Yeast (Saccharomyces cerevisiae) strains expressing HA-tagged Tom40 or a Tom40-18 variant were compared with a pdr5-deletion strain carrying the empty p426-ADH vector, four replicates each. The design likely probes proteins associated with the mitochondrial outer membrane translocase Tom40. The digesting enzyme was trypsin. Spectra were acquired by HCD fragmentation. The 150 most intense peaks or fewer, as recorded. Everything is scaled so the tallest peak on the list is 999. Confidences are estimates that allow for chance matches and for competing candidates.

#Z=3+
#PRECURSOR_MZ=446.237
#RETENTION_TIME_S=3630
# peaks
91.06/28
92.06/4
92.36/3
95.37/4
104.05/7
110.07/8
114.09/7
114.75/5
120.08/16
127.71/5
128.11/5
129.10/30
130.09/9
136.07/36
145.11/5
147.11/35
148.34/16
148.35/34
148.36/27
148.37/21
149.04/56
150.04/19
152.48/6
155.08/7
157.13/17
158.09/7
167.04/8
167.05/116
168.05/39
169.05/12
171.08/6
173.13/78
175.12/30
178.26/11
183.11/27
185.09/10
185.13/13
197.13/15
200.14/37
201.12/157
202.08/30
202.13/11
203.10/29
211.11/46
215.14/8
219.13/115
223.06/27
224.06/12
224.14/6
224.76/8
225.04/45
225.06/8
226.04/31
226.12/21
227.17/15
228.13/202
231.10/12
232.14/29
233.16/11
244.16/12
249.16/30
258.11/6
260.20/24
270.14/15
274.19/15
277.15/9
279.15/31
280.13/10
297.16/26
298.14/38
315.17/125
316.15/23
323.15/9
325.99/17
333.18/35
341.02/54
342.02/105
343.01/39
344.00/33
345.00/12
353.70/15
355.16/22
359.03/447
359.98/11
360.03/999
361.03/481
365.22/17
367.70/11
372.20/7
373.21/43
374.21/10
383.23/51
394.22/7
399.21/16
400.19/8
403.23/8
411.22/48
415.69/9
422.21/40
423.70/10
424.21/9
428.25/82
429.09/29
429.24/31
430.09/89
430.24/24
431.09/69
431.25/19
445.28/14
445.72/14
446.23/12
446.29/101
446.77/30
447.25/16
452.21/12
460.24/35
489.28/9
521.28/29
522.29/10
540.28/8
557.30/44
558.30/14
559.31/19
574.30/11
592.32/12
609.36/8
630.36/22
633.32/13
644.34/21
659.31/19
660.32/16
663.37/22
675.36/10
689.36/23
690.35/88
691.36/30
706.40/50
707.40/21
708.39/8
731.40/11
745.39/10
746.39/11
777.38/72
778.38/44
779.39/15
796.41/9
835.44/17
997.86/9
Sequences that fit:
1. HGGAVVATSPLDGR: 0.90
Mods: none | Theoretical neutral mass: 1335.6895 Da | Backbone bonds with an ion: 9 of 13 | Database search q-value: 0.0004
Peaks accounted for: 175.12 (y(1) +R), 232.14 (y(2) +G), 460.24 (y(4) +LD), 557.30 (y(5) +P), 279.15 (y(5) 2+), 644.34 (y(6) +S), 745.39 (y(7) +T), 323.15 (b(4)), 422.21 (b(5) +V), 521.28 (b(6) +V), 592.32 (b(7) +A), 158.09 (y(1)-NH3), 540.28 (y(5)-NH3), 270.14 (y(5)-H2O 2+), 574.30 (b(7)-H2O), 675.36 (b(8)-H2O), 394.22 (a(5)), 110.07 (imm(H)), 522.29 (b(6) isotope), 558.30 (y(5) isotope)